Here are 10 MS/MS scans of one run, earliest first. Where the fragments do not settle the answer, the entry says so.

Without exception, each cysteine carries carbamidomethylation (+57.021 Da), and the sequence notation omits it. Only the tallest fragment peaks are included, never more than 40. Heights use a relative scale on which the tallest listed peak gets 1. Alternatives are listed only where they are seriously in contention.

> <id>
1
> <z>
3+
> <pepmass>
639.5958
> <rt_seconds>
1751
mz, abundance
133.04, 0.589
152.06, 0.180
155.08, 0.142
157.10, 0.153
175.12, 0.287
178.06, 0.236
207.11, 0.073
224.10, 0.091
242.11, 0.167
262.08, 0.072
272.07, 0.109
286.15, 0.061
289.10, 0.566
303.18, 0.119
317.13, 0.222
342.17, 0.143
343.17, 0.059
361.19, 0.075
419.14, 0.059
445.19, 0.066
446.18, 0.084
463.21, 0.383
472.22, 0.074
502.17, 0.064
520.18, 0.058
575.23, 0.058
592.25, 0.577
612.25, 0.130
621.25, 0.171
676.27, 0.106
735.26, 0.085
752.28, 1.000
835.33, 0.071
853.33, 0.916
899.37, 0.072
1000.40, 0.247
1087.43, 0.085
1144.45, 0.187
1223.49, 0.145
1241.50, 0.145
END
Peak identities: none made
Rank 1: no confident match
Neutral mass: 1915.766 Da

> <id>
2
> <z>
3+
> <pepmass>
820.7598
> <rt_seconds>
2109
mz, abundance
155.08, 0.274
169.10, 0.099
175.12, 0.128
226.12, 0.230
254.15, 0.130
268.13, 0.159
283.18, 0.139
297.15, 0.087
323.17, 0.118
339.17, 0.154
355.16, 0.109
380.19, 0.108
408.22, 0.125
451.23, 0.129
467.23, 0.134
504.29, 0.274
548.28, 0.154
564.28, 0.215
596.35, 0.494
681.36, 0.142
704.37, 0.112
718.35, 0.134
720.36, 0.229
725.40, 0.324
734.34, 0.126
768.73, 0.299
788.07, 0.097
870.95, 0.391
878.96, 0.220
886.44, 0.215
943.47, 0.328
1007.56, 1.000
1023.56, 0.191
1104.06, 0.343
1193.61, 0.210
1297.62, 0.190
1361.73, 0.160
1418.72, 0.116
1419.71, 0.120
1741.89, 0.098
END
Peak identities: 155.08 (internal-GP); 169.10 (internal-PA); 175.12 (y1); 226.12 (internal-GPA); 254.15 (b3); 268.13 (internal-GPP(+15.99)); 283.18 (internal-PGK); 297.15 (internal-PAGA); 323.17 (internal-APGP); 339.17 (internal-P(+15.99)GPA); 355.16 (internal-PAGE); 380.19 (internal-PGPAG); 451.23 (internal-PAGAPG); 467.23 (internal-P(+15.99)GPAGA); 504.29 (y10^2); 596.35 (y6); 681.36 (y14^2); 720.36 (b9); 725.40 (y7); 768.73 (y26^3); 870.95 (y19^2); 1007.56 (y10); 1104.06 (y25^2); 1193.61 (y12); 1361.73 (y14); 1418.72 (y15); 1419.71 (y15+i)
Rank 1: VGPP(+15.99)GPAGAPGPAGPAGEPGKEGPPGLR
Reliability: 0.20
Other possibilities: VGPPGPAGAP(+15.99)GPAGPAGEPGKEGPPGLR - 0.10; anything else - 0.70
Neutral mass: 2459.258 Da

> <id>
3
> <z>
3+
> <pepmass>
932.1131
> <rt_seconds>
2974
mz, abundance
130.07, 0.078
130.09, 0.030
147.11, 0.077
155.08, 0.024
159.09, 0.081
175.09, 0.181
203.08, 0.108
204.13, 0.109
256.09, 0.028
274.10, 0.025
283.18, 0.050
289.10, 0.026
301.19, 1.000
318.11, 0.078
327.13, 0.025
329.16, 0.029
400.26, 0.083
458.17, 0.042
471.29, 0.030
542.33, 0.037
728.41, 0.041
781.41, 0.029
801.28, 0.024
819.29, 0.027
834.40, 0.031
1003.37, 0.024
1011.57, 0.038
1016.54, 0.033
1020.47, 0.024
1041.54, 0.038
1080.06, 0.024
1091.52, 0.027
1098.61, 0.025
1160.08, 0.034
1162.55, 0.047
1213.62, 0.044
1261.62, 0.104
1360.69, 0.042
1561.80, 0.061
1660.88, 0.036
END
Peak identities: 130.09 (y1-NH3); 147.11 (y1); 155.08 (internal-PG); 159.09 (immonium W); 175.09 (a2); 203.08 (b2); 204.13 (y2); 256.09 (internal-DGT-H2O); 274.10 (internal-DGT); 283.18 (y3-H2O); 289.10 (internal-CQ); 301.19 (y3); 318.11 (b3); 329.16 (internal-WAA); 400.26 (y4); 458.17 (b5-H2O); 471.29 (y5); 542.33 (y6); 728.41 (y7); 781.41 (y15^2); 1003.37 (b10-H2O); 1011.57 (y10); 1080.06 (y21^2); 1160.08 (y22^2); 1213.62 (y12); 1561.80 (y15); 1660.88 (y16)
Rank 1: MADGTCQDAAIVGYKDSPSVWAAVPGK
Reliability: 0.99
Neutral mass: 2793.317 Da | Residues whose order the peaks leave open: M1-A2, G4-T5, Q7-I11, G13-K15, D16-S17, P18-V20

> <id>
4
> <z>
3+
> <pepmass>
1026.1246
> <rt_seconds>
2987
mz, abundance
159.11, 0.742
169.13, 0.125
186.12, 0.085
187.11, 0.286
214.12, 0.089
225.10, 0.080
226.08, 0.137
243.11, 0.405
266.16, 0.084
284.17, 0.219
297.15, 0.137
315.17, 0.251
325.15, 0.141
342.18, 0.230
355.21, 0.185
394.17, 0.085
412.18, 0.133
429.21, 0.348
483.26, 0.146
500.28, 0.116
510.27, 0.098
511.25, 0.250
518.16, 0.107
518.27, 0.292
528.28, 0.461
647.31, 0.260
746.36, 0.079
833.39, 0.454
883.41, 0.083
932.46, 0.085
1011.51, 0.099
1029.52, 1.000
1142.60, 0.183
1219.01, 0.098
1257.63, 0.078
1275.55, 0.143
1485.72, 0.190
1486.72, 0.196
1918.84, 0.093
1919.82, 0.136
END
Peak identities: 159.11 (a2); 186.12 (internal-NV-CO); 187.11 (b2); 214.12 (internal-NV); 243.11 (internal-QN); 266.16 (y2-H2O); 284.17 (y2); 297.15 (b3-H2O); 315.17 (b3); 342.18 (internal-VQN); 355.21 (y3); 412.18 (b4-NH3); 429.21 (b4); 500.28 (a5); 510.27 (b5-H2O); 511.25 (b5-NH3); 518.27 (y4); 528.28 (b5); 647.31 (y5); 833.39 (y6); 932.46 (y7); 1029.52 (y8); 1142.60 (y9); 1257.63 (y10); 1485.72 (y13); 1486.72 (y13+i); 1918.84 (y17); 1919.82 (y17+i)
Rank 1: SVQNVIDCGNAGSCEGGNDLPVWEYAHK
Reliability: 0.99
Neutral mass: 3075.352 Da | Residues whose order the peaks leave open: S1-V2, I6-A11, G12-E15, G16-N18, H27-K28

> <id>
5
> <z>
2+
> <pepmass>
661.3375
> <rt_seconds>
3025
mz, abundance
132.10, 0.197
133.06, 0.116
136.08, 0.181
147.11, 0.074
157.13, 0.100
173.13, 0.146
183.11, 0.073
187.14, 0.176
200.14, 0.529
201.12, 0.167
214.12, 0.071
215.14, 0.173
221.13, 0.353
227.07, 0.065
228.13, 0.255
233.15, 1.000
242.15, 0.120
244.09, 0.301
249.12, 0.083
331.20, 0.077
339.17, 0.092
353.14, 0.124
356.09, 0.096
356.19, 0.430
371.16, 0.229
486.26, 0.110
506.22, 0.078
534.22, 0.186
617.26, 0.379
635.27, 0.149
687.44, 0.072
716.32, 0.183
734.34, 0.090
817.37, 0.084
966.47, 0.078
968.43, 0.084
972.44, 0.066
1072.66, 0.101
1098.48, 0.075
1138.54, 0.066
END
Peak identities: 132.10 (y1); 136.08 (immonium Y); 173.13 (internal-TV-CO); 183.11 (internal-TV-H2O); 200.14 (a2); 201.12 (internal-TV); 215.14 (y2-H2O); 228.13 (b2); 233.15 (y2); 242.15 (internal-LQ); 339.17 (b3-NH3); 356.19 (b3); 371.16 (internal-PGSE); 534.22 (internal-PGSEY); 635.27 (internal-PGSEYT); 966.47 (y9); 972.44 (b9-H2O)
Rank 1: NLQPGSEYTVTL
Reliability: 0.80
Other possibilities: anything else - 0.20
Neutral mass: 1320.660 Da

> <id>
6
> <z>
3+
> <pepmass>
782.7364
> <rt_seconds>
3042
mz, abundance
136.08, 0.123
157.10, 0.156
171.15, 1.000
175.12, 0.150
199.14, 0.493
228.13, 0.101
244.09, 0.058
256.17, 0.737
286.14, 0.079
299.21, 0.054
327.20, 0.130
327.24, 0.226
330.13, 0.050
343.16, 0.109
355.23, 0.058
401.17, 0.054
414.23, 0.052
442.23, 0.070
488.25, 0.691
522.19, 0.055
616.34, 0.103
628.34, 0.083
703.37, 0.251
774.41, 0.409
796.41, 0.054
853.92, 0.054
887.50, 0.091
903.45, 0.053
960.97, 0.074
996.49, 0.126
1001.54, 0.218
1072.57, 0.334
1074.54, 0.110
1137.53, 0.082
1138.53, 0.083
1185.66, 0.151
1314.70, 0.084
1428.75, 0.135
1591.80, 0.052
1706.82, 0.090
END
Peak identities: 136.08 (immonium Y); 157.10 (internal-VG); 171.15 (a2); 175.12 (y1); 199.14 (b2); 228.13 (internal-NI); 244.09 (internal-NE); 256.17 (b3); 286.14 (internal-VAD); 327.20 (internal-VGVA); 327.24 (a4); 330.13 (internal-DVD); 343.16 (internal-GVAD); 355.23 (b4); 401.17 (internal-ADVD); 442.23 (internal-KPSE); 488.25 (y4); 522.19 (internal-DYNE); 616.34 (y5); 703.37 (y6); 774.41 (y7); 796.41 (y14^2); 853.92 (y15^2); 887.50 (y8); 903.45 (y16^2); 960.97 (y17^2); 996.49 (y18^2); 1001.54 (y9); 1072.57 (y10); 1074.54 (y20^2); 1185.66 (y11); 1314.70 (y12); 1428.75 (y13); 1591.80 (y14); 1706.82 (y15)
Rank 1: VVGVADVDYNELANIASKPSER
Reliability: 0.99
Neutral mass: 2345.187 Da | Residues whose order the peaks leave open: P19-E21

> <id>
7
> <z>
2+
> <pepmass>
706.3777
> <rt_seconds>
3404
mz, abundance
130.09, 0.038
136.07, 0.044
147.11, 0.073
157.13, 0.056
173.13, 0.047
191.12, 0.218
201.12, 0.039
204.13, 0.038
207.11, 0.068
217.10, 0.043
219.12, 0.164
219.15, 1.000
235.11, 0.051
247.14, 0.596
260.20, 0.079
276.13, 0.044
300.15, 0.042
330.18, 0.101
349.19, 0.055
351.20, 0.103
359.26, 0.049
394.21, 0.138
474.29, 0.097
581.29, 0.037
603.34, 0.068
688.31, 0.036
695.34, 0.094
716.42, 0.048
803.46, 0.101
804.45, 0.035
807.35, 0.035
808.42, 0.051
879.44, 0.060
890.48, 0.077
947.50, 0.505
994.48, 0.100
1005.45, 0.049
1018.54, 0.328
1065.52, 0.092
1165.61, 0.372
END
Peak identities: 130.09 (y1-NH3); 147.11 (y1); 173.13 (internal-SL-CO); 201.12 (internal-SL); 219.15 (a2); 247.14 (b2); 260.20 (y2); 276.13 (internal-FAG); 359.26 (y3); 394.21 (b3); 474.29 (y4); 603.34 (y5); 716.42 (y6); 803.46 (y7); 890.48 (y8); 947.50 (y9); 1018.54 (y10); 1165.61 (y11)
Rank 1: FVFAGSSLEDVLK
Reliability: 0.99
Neutral mass: 1410.741 Da | Residues whose order the peaks leave open: F1-V2

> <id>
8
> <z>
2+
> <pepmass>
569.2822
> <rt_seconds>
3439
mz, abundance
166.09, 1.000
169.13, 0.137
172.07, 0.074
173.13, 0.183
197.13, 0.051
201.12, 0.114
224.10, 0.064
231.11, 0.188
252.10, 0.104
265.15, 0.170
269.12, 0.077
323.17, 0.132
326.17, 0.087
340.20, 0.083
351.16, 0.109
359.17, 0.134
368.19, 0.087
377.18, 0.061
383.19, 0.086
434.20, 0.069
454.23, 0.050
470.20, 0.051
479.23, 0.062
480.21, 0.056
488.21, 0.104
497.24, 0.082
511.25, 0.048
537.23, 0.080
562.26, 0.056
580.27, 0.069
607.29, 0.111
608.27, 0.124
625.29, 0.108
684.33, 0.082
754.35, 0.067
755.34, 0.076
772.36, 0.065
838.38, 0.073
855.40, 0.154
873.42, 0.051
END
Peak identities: 166.09 (y1); 169.13 (internal-PV-CO); 172.07 (b2); 173.13 (internal-TV-CO); 197.13 (internal-PV); 201.12 (internal-TV); 252.10 (b3-NH3); 265.15 (y2); 269.12 (b3); 326.17 (internal-PVE); 340.20 (a4); 351.16 (b4-NH3); 368.19 (b4); 377.18 (internal-GAFT); 383.19 (internal-GPVE); 454.23 (internal-PVEGA); 479.23 (b5-H2O); 480.21 (b5-NH3); 497.24 (b5); 537.23 (b6-NH3); 607.29 (b7-H2O); 608.27 (b7-NH3); 625.29 (b7); 754.35 (b8-H2O); 755.34 (b8-NH3); 772.36 (b8); 855.40 (b9-H2O); 873.42 (b9)
Rank 1: NGPVEGAFTVF
Reliability: 0.99
Neutral mass: 1136.550 Da | Residues whose order the peaks leave open: N1-G2, G6-A7

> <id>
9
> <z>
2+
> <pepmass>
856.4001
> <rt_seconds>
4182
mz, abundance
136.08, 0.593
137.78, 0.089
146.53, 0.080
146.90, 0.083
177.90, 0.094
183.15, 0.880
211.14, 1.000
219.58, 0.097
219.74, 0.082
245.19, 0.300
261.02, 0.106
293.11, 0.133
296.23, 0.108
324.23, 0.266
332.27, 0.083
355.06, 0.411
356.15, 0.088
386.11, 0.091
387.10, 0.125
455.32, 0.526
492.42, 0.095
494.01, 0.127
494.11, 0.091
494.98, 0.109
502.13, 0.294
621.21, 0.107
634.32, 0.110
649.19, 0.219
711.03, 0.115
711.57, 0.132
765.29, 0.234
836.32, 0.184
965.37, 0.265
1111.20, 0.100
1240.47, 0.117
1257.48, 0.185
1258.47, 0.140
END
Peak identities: 136.08 (immonium Y); 245.19 (y2); 324.23 (internal-PLL); 386.11 (b3-H2O); 387.10 (b3-NH3); 455.32 (y4); 502.13 (b4-NH3); 649.19 (b5-NH3); 765.29 (b6); 836.32 (b7); 965.37 (b8); 1240.47 (b10-NH3); 1257.48 (b10)
Rank 1: QCDDFVAEYEPLLL
Reliability: 0.90
Neutral mass: 1710.786 Da | Residues whose order the peaks leave open: Q1-V6, Y9-E10, P11-L12

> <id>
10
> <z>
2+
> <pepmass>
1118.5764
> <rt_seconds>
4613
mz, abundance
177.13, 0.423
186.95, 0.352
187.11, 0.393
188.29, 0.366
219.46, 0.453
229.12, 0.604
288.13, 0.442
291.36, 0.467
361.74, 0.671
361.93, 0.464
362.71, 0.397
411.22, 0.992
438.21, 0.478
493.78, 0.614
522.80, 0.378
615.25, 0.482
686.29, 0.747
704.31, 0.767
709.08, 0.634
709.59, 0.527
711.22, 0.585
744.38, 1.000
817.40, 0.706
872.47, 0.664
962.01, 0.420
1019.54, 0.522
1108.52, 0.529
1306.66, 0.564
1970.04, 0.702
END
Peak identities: 187.11 (a2); 411.22 (internal-PLAE); 615.25 (b6-H2O); 686.29 (b7-H2O); 704.31 (b7); 744.38 (y7); 817.40 (b8); 872.47 (y8); 1019.54 (y9); 1306.66 (y11)
Rank 1: DVTDTTALITWFKPLAEIDS
Reliability: 0.90
Neutral mass: 2235.138 Da | Residues whose order the peaks leave open: D1-A7, T10-W11, P14-S20

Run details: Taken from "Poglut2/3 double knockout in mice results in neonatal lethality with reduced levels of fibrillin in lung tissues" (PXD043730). The sample is from Mus musculus. Digestion of the proteins employed trypsin. Spectra were recorded on Q Exactive using HCD fragmentation.